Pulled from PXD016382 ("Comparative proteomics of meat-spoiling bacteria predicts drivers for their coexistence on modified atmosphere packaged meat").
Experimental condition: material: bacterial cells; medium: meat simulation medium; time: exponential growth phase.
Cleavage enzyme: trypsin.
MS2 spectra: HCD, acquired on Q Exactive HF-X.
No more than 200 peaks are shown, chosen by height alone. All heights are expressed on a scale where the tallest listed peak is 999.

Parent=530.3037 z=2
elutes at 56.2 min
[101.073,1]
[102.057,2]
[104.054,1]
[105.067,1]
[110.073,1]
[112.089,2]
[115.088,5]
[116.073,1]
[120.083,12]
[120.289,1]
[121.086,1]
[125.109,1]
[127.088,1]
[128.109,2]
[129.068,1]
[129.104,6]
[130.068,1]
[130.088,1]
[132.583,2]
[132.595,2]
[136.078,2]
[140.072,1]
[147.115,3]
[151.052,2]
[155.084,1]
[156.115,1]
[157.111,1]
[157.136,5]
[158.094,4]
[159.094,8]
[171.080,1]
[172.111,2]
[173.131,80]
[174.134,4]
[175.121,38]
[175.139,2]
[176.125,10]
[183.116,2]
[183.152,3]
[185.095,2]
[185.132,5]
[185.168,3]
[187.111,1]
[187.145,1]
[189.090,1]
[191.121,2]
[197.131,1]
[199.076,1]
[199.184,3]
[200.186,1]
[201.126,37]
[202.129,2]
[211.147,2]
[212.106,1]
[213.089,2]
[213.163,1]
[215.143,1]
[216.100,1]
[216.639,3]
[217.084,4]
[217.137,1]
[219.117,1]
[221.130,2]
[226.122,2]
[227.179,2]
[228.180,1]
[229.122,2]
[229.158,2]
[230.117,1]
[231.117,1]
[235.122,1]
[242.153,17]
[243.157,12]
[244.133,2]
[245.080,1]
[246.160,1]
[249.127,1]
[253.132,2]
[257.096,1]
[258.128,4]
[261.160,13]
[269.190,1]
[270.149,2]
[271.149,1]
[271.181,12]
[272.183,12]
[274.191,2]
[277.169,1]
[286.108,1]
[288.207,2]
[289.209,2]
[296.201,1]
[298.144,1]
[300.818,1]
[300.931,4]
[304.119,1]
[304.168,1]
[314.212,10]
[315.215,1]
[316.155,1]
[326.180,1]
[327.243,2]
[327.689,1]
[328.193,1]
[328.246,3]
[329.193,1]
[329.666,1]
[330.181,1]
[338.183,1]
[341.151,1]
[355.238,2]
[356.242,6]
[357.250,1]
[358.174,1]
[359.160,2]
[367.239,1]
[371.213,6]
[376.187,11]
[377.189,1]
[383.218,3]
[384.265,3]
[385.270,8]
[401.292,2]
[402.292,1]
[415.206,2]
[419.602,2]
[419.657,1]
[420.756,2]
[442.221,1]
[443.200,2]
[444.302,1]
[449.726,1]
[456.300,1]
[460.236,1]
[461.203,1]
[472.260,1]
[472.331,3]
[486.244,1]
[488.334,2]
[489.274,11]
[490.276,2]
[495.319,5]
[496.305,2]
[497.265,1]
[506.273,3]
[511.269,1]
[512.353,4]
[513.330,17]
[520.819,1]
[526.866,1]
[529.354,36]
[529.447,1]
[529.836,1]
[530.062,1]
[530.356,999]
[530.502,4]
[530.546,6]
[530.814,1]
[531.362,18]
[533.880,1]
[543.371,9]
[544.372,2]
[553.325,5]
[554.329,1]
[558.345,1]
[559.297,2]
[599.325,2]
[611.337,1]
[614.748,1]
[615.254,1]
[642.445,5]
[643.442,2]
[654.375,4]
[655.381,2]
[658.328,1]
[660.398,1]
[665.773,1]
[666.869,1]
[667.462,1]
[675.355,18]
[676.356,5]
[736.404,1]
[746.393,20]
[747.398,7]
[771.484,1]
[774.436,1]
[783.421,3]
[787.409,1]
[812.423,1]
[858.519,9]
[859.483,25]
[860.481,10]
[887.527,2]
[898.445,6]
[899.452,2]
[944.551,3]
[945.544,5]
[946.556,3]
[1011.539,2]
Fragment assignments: 147.115: y1 +K, 261.160: y2 +N, 376.187: y3 +D, 489.274: y4 +I, 675.355: y5 +W, 338.183: y5++, 746.393: y6 +A, 859.483: y7 +L, 201.126: b2 +SI, 314.212: b3 +L, 129.104: y1-H2O, 130.088: y1-NH3, 244.133: y2-NH3, 358.174: y3-H2O, 359.160: y3-NH3, 658.328: y5-NH3, 329.666: y5-NH3++, 183.116: b2-H2O, 296.201: b3-H2O, 367.239: b4-H2O, 553.325: b5-H2O, 173.131: a2, 157.136: internal-LA-CO, 185.132: internal-LA, 199.184: internal-IL-CO, 227.179: internal-IL, 229.122: internal-ID, 258.128: internal-AW, 371.213: internal-LAW, 415.206: internal-WID, 486.244: internal-AWID, 159.094: immonium W, 174.134: a2 iso1, 200.186: internal-IL-CO iso1, 202.129: b2 iso1, 315.215: b3 iso1, 377.189: y3 iso1, 490.276: y4 iso1, 554.329: b5-H2O iso1, 676.356: y5 iso1, 747.398: y6 iso1, 860.481: y7 iso1
Putative IDs:
#1 SILAWIDNK: 99%
Mods: none
Chemical formula: C49H78N12O14
Calculated monoisotopic mass: 1058.5760 Da
Share of listed intensity explained: 18%
Observed mass: 1058.593 Da